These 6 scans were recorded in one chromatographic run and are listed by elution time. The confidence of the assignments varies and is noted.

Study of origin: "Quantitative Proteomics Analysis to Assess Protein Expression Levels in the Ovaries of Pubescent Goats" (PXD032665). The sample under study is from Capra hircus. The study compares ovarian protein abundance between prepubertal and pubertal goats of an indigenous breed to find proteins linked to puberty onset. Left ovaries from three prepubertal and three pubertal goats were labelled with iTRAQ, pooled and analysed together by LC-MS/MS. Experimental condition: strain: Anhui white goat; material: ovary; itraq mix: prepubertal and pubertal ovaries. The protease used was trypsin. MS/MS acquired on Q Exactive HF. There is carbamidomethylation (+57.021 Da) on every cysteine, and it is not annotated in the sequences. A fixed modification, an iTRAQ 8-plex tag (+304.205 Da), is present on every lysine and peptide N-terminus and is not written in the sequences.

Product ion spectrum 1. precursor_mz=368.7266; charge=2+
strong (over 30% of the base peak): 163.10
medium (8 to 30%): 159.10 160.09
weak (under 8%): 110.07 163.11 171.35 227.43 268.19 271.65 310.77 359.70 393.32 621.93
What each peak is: none made
Likeliest peptide: no reliable match
Neutral mass: 735.439 Da

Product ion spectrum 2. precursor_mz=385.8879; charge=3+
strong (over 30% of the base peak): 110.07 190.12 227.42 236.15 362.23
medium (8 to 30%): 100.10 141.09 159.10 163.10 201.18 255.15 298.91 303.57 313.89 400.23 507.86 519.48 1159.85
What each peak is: none made
Likeliest peptide: no confident match
Neutral mass: 1154.642 Da

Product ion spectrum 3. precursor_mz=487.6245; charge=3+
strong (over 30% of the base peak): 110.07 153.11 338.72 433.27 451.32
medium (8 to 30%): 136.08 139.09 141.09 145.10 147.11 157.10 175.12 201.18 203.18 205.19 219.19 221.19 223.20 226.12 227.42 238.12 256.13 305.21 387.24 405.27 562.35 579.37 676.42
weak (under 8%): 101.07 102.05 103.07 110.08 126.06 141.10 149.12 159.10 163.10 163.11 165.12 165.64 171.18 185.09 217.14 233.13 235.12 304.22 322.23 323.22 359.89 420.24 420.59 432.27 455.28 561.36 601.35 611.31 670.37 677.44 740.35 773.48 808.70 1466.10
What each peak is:
  451.32 y(1)
  579.37 y(2)
  676.42 y(3)
  338.72 y(3)++
  773.48 y(4)
  387.24 y(4)++
  433.27 b(1)
  601.35 b(3)
  562.35 y(2)-NH3
  670.37 b(4)-H2O
  405.27 a(1)
  101.07 immonium Q
  305.21 intact tag
Likeliest peptide: QPASPPQK - probable, 90%
Mods: only the fixed ones; Intensity explained: 39%; Bonds covered: 6 of 7; Neutral mass: 1459.852 Da

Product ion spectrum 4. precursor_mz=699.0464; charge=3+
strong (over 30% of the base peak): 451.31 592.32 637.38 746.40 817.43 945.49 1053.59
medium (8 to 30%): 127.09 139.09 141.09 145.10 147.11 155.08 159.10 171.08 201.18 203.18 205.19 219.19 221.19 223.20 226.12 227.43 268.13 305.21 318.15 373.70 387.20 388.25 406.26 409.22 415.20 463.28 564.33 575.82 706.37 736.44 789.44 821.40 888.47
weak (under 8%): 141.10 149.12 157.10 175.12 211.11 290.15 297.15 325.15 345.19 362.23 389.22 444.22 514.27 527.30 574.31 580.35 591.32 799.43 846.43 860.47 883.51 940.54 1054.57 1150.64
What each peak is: none made
Likeliest peptide: unknown
Neutral mass: 2094.117 Da

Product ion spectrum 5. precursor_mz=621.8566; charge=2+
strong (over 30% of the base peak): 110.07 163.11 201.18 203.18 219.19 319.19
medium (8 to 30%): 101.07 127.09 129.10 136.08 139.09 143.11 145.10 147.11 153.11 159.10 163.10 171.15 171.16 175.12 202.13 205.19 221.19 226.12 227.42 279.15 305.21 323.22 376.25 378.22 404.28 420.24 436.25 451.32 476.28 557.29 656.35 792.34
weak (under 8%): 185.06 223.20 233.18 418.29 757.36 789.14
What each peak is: none made
Likeliest peptide: no peptide assigned
Neutral mass: 1241.699 Da

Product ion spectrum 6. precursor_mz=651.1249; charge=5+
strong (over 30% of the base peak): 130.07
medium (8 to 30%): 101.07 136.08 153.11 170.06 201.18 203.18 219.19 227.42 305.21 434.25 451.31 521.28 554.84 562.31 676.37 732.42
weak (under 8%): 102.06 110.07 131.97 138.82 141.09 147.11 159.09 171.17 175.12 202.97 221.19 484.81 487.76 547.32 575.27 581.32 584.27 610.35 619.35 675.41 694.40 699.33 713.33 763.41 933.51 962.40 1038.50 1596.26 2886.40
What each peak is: none made
Likeliest peptide: none found
Neutral mass: 3250.588 Da